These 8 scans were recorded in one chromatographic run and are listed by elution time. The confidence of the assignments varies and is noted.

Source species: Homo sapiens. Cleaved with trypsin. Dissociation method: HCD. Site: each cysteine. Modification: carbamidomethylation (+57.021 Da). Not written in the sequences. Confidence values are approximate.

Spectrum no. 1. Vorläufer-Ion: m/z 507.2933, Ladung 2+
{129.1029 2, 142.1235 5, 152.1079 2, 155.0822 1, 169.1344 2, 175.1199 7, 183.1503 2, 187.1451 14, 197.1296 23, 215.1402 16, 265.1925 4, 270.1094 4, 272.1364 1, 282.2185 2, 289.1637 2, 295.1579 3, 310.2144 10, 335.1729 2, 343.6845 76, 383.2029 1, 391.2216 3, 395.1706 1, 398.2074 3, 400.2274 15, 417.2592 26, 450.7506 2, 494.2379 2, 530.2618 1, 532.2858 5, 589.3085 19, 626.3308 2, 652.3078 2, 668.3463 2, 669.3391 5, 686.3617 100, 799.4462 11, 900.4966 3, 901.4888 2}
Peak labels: 686.3617 -> y(6)+ | 343.6845 -> y(6)++ | 417.2592 -> y(3)+ | 197.1296 -> b(2)-H2O+ | 589.3085 -> y(5)+ | 215.1402 -> b(2)+ | 400.2274 -> y(7)++ | 187.1451 -> a(2)+ | 799.4462 -> y(7)+ | 310.2144 -> b(3)-H2O+ | 175.1199 -> y(1)+ | 669.3391 -> y(6)-NH3+ | 532.2858 -> y(4)+ | 270.1094 -> internal PGD | 391.2216 -> y(7)-H2O++ | 900.4966 -> y(8)+ | 295.1579 -> y(5)++ | 398.2074 -> internal PGDK | 668.3463 -> y(6)-H2O+ | 289.1637 -> y(2)+ | 335.1729 -> y(6)-NH3++ | 450.7506 -> y(8)++ | 272.1364 -> y(2)-NH3+ | 155.0822 -> internal PG
Hits:
  LTLPGDKNR | 0.99
Calculated mass: 1012.5665 Da; Intensity explained: 92%; Species: Homo sapiens

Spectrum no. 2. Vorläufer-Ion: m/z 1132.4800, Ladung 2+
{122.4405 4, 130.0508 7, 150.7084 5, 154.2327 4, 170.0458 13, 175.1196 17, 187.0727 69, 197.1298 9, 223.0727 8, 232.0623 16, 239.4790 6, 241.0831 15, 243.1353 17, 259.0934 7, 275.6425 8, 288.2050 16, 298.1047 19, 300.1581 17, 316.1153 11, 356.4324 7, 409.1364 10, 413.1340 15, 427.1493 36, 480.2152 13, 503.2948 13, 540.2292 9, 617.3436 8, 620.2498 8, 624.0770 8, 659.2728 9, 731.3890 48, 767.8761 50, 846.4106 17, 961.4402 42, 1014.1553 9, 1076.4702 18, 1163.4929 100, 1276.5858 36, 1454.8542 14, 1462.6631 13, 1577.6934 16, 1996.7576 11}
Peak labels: 1163.4929 -> y(10)+ | 187.0727 -> internal EG | 731.3890 -> y(6)+ | 961.4402 -> y(8)+ | 1276.5858 -> y(11)+ | 427.1493 -> b(4)-H2O+ | 298.1047 -> b(3)-H2O+ | 1076.4702 -> y(9)+ | 243.1353 -> internal EL | 175.1196 -> y(1)+ | 300.1581 -> internal GEL | 846.4106 -> y(7)+ | 288.2050 -> y(2)+ | 1577.6934 -> y(14)+ | 241.0831 -> b(2)-H2O+ | 1462.6631 -> y(13)+ | 503.2948 -> y(4)+ | 316.1153 -> b(3)+ | 540.2292 -> b(5)-H2O+ | 617.3436 -> y(5)+ | 259.0934 -> b(2)+
Hits:
  EEGELEDGEISDDDNNSQIR | 0.99
Calculated mass: 2262.9360 Da; Intensity explained: 70%; Species: Homo sapiens

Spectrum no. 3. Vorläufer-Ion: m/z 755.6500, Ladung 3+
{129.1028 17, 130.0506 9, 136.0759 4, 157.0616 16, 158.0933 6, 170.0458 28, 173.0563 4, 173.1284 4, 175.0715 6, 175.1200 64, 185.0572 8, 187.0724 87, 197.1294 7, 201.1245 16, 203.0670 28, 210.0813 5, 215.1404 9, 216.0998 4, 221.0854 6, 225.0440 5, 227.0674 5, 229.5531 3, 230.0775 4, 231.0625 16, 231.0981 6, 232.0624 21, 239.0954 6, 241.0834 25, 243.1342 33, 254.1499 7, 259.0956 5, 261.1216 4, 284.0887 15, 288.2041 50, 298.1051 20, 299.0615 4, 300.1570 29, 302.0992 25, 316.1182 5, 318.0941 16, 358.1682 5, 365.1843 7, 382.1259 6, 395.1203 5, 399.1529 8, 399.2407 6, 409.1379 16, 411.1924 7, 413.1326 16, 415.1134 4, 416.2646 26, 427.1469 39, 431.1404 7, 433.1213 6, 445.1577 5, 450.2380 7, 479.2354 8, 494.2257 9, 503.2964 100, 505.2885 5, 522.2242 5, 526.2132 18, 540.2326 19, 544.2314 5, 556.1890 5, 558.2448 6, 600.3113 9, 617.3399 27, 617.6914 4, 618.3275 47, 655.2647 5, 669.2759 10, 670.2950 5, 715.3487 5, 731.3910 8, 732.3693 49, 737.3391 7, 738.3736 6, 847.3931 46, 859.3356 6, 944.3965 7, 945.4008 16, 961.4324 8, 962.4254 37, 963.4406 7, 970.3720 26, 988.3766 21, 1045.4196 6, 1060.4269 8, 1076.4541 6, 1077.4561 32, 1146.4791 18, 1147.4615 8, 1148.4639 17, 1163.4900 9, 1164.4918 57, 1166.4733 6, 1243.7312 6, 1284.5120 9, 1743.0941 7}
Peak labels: 503.2964 -> y(4)+ | 187.0724 -> internal EG | 175.1200 -> y(1)+ | 1164.4918 -> y(10)+ | 288.2041 -> y(2)+ | 732.3693 -> y(6)+ | 847.3931 -> y(7)+ | 427.1469 -> b(4)-H2O+ | 962.4254 -> y(8)+ | 243.1342 -> internal EL | 1077.4561 -> y(9)+ | 300.1570 -> internal GEL | 203.0670 -> internal SD | 617.3399 -> y(5)+ | 970.3720 -> b(9)-H2O+ | 416.2646 -> y(3)+ | 302.0992 -> internal EDG | 241.0834 -> b(2)-H2O+ | 988.3766 -> b(9)+ | 298.1051 -> b(3)-H2O+ | 540.2326 -> b(5)-H2O+ | 1146.4791 -> y(10)-H2O+ | 945.4008 -> y(8)-NH3+ | 231.0625 -> internal DD | 318.0941 -> internal SDD | 201.1245 -> internal IS | 284.0887 -> internal EDG-H2O | 669.2759 -> b(6)-H2O+ | 215.1404 -> internal EL-CO | 600.3113 -> y(5)-NH3+ | 185.0572 -> internal SD-H2O | 1147.4615 -> y(10)-NH3+ | 1060.4269 -> y(9)-NH3+ | 431.1404 -> internal EDGE | 558.2448 -> b(5)+ | 433.1213 -> internal SDDD | 175.0715 -> internal SD-CO | 399.2407 -> y(3)-NH3+ | 859.3356 -> b(8)+ | 158.0933 -> y(1)-NH3+ | 231.0981 -> a(2)+ | 316.1182 -> b(3)+ | 715.3487 -> y(6)-NH3+ | 445.1577 -> b(4)+ | 259.0956 -> b(2)+ | 358.1682 -> y(6)-NH3++ | 173.0563 -> internal DG | 173.1284 -> internal IS-CO | 216.0998 -> internal SQ | 230.0775 -> internal N(deam)N
Hits:
  EEGELEDGEISDDDN(deam)NSQIR | 0.70
  EEGELEDGEISDDDNN(deam)SQIR | 0.25
The doubt is over which residue is modified.
Species: Homo sapiens

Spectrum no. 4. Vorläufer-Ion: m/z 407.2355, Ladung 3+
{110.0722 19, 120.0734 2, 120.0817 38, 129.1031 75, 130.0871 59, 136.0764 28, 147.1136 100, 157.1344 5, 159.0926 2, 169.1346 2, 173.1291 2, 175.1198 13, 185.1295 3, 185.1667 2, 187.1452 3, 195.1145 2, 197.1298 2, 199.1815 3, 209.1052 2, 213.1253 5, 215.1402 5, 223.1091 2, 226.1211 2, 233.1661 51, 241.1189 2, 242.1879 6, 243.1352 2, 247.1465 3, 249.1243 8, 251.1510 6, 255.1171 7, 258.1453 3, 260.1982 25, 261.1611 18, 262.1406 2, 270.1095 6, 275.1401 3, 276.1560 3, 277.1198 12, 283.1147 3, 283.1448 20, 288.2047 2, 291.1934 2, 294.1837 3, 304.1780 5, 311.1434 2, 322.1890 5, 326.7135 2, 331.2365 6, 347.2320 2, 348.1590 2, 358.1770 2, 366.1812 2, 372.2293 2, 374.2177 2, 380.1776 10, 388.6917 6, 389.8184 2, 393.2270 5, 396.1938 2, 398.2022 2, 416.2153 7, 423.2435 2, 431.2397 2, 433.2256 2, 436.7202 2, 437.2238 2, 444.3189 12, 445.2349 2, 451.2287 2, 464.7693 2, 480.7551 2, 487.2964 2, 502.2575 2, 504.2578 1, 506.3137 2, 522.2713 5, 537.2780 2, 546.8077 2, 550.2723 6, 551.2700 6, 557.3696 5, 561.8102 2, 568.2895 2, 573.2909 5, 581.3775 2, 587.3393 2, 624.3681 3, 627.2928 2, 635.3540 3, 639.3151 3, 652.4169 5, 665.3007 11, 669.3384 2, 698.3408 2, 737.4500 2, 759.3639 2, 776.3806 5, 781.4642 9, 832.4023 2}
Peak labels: 147.1136 -> y(1)+ | 129.1031 -> y(1)-H2O+ | 130.0871 -> y(1)-NH3+ | 120.0817 -> immonium F | 136.0764 -> immonium Y | 260.1982 -> y(2)+ | 283.1448 -> internal YF-CO | 110.0722 -> immonium H | 444.3189 -> y(4)+ | 277.1198 -> internal FE | 380.1776 -> b(6)-NH3++ | 781.4642 -> y(7)+ | 249.1243 -> internal FE-CO | 388.6917 -> b(6)++ | 331.2365 -> y(3)+ | 251.1510 -> internal HL | 242.1879 -> y(2)-H2O+ | 550.2723 -> b(4)-H2O+ | 652.4169 -> y(6)+ | 322.1890 -> internal AHL | 393.2270 -> internal AHLA | 776.3806 -> b(6)+ | 157.1344 -> internal LA-CO | 185.1295 -> internal LA | 639.3151 -> b(5)+ | 275.1401 -> b(2)-NH3+ | 437.2238 -> b(7)-NH3++ iso1 | 326.7135 -> y(6)++ | 436.7202 -> b(7)-NH3++ | 445.2349 -> b(7)++ | 464.7693 -> y(8)++ | 209.1052 -> internal AH | 581.3775 -> y(5)+ | 291.1934 -> y(5)++ | 480.7551 -> b(8)++ | 311.1434 -> internal YF | 348.1590 -> internal FEA
Hits:
  KYFEAHLAIK | 0.99
Calculated mass: 1218.6761 Da; Intensity explained: 67%; Species: Homo sapiens

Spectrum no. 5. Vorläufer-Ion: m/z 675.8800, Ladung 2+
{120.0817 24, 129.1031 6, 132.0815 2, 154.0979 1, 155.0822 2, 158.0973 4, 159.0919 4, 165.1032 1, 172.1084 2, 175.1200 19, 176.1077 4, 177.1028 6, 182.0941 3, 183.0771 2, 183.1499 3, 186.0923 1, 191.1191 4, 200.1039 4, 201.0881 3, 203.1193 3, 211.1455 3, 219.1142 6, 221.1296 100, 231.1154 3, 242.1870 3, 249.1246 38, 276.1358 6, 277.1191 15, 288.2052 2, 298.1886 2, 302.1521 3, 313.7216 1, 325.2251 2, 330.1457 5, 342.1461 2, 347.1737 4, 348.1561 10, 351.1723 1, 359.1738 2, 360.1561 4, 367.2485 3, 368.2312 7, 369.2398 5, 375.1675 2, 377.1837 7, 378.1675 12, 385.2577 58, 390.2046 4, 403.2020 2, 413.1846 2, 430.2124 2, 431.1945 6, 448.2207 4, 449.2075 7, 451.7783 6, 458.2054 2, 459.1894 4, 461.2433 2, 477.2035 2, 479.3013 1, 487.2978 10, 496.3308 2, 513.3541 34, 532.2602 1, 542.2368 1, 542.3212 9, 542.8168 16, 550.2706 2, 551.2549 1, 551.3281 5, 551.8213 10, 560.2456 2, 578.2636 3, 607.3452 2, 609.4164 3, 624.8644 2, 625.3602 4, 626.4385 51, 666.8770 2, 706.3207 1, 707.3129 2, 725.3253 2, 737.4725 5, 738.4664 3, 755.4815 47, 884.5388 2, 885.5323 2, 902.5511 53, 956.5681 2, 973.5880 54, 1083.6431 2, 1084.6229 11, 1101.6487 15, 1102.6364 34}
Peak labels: 221.1296 -> a(2)+ | 385.2577 -> y(3)+ | 973.5880 -> y(8)+ | 902.5511 -> y(7)+ | 626.4385 -> y(5)+ | 755.4815 -> y(6)+ | 249.1246 -> b(2)+ | 513.3541 -> y(4)+ | 120.0817 -> immonium F | 175.1200 -> y(1)+ | 542.8168 -> y(9)-NH3++ | 277.1191 -> internal FE | 1101.6487 -> y(9)+ | 1084.6229 -> y(9)-NH3+ | 348.1561 -> internal AFE | 487.2978 -> y(8)++ | 542.3212 -> y(9)-H2O++ | 368.2312 -> y(3)-NH3+ | 377.1837 -> b(3)+ | 431.1945 -> b(4)-NH3+ | 451.7783 -> y(7)++ | 276.1358 -> internal FQ | 219.1142 -> internal AF | 737.4725 -> y(6)-H2O+ | 330.1457 -> internal AFE-H2O | 369.2398 -> y(6)-H2O++ | 551.3281 -> y(9)++ | 200.1039 -> internal QA | 347.1737 -> internal FQA | 625.3602 -> y(10)++ iso1 | 448.2207 -> b(4)+ | 360.1561 -> b(3)-NH3+ | 390.2046 -> internal FEL | 191.1191 -> internal AF-CO | 231.1154 -> b(2)-H2O+ | 242.1870 -> internal LK | 211.1455 -> internal PL | 578.2636 -> b(5)-NH3+ | 183.1499 -> internal PL-CO | 609.4164 -> y(5)-NH3+ | 367.2485 -> y(3)-H2O+ | 624.8644 -> y(10)++ | 956.5681 -> y(8)-NH3+ | 707.3129 -> b(6)-NH3+ | 885.5323 -> y(7)-NH3+ | 430.2124 -> b(4)-H2O+ | 172.1084 -> internal QA-CO | 496.3308 -> y(4)-NH3+ | 666.8770 -> prec-NH3++ | 1083.6431 -> y(9)-H2O+ | 461.2433 -> internal AFEL | 359.1738 -> b(3)-H2O+ | 884.5388 -> y(7)-H2O+ | 288.2052 -> y(2)+ | 313.7216 -> y(5)++ | 706.3207 -> b(6)-H2O+
Hits:
  TFQAFELKPLR via the M+1 peak | 0.85
Calculated mass: 1348.7503 Da; Intensity explained: 83%; Species: Homo sapiens

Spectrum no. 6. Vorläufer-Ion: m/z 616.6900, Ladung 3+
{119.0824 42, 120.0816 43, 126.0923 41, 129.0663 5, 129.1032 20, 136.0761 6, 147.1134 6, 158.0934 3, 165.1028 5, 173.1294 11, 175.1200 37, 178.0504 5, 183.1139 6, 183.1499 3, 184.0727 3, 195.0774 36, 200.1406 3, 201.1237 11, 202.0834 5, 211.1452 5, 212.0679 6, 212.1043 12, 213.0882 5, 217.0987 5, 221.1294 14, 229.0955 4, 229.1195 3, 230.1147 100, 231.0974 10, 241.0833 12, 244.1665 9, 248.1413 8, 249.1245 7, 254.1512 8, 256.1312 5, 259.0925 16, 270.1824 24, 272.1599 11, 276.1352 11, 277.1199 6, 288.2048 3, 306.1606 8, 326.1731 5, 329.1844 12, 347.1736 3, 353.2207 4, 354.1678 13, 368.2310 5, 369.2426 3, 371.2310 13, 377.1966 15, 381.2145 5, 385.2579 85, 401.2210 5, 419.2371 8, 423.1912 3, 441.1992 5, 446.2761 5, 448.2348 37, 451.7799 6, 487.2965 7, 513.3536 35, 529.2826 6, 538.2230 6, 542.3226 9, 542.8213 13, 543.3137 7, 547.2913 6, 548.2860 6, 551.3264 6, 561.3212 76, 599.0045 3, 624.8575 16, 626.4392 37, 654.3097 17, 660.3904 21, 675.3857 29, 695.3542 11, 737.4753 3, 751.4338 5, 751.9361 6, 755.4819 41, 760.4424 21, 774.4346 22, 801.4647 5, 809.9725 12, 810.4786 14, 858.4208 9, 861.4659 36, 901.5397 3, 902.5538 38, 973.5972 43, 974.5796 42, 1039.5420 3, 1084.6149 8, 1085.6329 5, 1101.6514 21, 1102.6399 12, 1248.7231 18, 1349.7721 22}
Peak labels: 230.1147 -> b(2)+ | 385.2579 -> y(3)+ | 120.0816 -> immonium F | 973.5972 -> y(8)+ | 126.0923 -> immonium K(ac)-NH3 | 755.4819 -> y(6)+ | 902.5538 -> y(7)+ | 626.4392 -> y(5)+ | 175.1200 -> y(1)+ | 513.3536 -> y(4)+ | 675.3857 -> y(11)++ | 270.1824 -> internal VK(ac) | 1349.7721 -> y(11)+ | 760.4424 -> y(12)++ | 1101.6514 -> y(9)+ | 1248.7231 -> y(10)+ | 624.8575 -> y(10)++ | 221.1294 -> internal TF-CO | 810.4786 -> y(13)++ iso1 | 371.2310 -> internal VK(ac)T | 809.9725 -> y(13)++ | 329.1844 -> b(3)+ | 212.1043 -> b(2)-H2O+ | 276.1352 -> internal FQ | 272.1599 -> internal K(ac)T | 244.1665 -> internal K(ac)T-CO | 542.3226 -> y(9)-H2O++ | 1084.6149 -> y(9)-NH3+ | 248.1413 -> internal FQ-CO | 254.1512 -> internal K(ac)T-H2O | 249.1245 -> internal TF | 487.2965 -> y(8)++ | 451.7799 -> y(7)++ | 551.3264 -> y(9)++ | 547.2913 -> b(9)++ | 277.1199 -> internal FE | 751.9361 -> y(12)-H2O++ iso1 | 213.0882 -> b(2)-NH3+ | 368.2310 -> y(3)-NH3+ | 801.4647 -> y(13)-NH3++ | 751.4338 -> y(12)-H2O++ | 211.1452 -> internal PL | 353.2207 -> internal VK(ac)T-H2O | 158.0934 -> y(1)-NH3+ | 183.1499 -> internal PL-CO | 369.2426 -> y(6)-H2O++ | 288.2048 -> y(2)+ | 347.1736 -> internal FQA | 737.4753 -> y(6)-H2O+
Hits:
  TQVK(ac)TFQAFELKPLR | 0.99
Calculated mass: 1847.0305 Da; Intensity explained: 58%; Species: Homo sapiens

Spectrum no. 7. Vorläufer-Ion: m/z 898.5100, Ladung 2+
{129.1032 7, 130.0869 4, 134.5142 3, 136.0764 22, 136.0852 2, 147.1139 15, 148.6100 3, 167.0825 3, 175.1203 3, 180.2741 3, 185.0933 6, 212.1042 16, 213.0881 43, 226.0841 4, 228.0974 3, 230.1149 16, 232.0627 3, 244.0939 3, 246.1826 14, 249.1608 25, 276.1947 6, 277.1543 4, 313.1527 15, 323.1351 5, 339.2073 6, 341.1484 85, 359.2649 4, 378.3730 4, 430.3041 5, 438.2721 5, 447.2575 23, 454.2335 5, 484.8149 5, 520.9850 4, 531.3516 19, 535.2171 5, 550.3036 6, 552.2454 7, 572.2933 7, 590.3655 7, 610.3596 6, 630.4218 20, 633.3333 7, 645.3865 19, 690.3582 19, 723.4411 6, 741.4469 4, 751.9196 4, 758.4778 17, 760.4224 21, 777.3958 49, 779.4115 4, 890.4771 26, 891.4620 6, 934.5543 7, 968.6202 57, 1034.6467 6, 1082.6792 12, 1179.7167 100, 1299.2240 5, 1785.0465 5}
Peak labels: 1179.7167 -> y(11)+ | 341.1484 -> internal PDQ | 968.6202 -> y(9)+ | 213.0881 -> internal PD | 249.1608 -> a(2)+ | 136.0764 -> immonium Y | 760.4224 -> y(14)++ | 630.4218 -> y(6)+ | 645.3865 -> y(12)-H2O++ | 531.3516 -> y(5)+ | 758.4778 -> y(7)+ | 212.1042 -> internal PN | 147.1139 -> y(1)+ | 246.1826 -> y(2)+ | 129.1032 -> y(1)-H2O+ | 590.3655 -> y(11)++ | 552.2454 -> internal PDQPN | 339.2073 -> internal PLQ | 185.0933 -> internal PD-CO | 610.3596 -> internal PLQVTA | 550.3036 -> internal PNPLQ | 438.2721 -> internal PLQV | 430.3041 -> y(4)+ | 484.8149 -> y(9)++ | 751.9196 -> y(14)-NH3++ | 277.1543 -> b(2)+ | 741.4469 -> y(7)-NH3+ | 359.2649 -> y(3)+ | 130.0869 -> y(1)-NH3+ | 244.0939 -> internal DQ
Hits:
  LYPDQPNPLQVTAIVK | 0.99
Calculated mass: 1794.9880 Da; Intensity explained: 67%; Species: Homo sapiens

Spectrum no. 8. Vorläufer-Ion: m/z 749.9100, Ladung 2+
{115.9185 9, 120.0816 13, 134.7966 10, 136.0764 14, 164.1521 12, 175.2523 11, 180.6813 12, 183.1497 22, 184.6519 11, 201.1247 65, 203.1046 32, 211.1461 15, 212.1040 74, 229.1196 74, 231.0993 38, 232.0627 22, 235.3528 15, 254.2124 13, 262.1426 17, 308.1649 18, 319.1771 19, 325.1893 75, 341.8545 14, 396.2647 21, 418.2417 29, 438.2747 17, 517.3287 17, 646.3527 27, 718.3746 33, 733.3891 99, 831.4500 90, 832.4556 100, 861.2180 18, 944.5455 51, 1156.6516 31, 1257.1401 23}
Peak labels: 832.4556 -> y(8)+ | 733.3891 -> y(7)+ | 229.1196 -> b(2)+ | 201.1247 -> a(2)+ | 418.2417 -> y(4)+ | 646.3527 -> y(6)+ | 319.1771 -> y(3)+
Hits:
  DILPN(deam)LVSLDVSGR | 0.70
  DILPNLVSLDVSGR via the M+1 peak | 0.20
Deamidation and a 13C precursor both add about 1 Da.
Species: Homo sapiens